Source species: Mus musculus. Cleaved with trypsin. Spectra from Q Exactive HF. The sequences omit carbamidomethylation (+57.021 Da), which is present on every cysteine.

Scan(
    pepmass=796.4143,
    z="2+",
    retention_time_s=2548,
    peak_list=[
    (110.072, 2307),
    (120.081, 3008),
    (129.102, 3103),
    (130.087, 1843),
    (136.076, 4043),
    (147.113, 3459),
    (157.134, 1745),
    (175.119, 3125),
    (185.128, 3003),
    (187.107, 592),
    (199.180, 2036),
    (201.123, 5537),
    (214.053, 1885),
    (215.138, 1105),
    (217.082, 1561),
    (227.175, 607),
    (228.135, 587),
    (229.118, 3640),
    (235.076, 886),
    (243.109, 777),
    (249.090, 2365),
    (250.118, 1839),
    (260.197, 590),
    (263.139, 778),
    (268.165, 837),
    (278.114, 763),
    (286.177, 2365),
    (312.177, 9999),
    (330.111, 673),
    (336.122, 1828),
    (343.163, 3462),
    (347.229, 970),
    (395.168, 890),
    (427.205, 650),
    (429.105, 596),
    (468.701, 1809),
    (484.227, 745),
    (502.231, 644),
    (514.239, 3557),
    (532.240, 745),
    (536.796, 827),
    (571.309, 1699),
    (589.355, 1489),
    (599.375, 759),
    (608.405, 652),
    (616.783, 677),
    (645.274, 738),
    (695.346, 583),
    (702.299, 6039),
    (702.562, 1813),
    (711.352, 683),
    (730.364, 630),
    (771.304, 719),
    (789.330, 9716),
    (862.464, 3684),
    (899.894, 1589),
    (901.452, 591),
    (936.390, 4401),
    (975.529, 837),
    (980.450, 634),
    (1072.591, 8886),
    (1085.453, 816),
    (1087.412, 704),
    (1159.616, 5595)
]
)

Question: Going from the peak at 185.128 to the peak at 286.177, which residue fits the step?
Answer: Observed 101.049, residue mass 101.048, matched to threonine (T).

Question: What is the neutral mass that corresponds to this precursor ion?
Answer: First m/z − 1.00728, then × 2: 1590.814 Da.

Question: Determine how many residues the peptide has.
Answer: Number of residues: 15.

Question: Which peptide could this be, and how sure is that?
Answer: LATM[Oxidation]SPIGTDLETVK
Estimated confidence: near certain, 99%

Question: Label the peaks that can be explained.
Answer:
* 129.10 = y1-H2O
* 130.09 = y1-NH3
* 147.11 = y1
* 157.13 = a2
* 185.13 = b2
* 268.17 = b3-H2O
* 286.18 = b3
* 336.12 = internal TM[Oxidation]S
* 347.23 = y3
* 502.23 = b5-H2O
* 536.80 = y10^2
* 571.31 = y11-H2O^2
* 589.36 = y5
* 695.35 = y13-H2O^2
* 862.46 = y8
* 975.53 = y9
* 1072.59 = y10
* 1159.62 = y11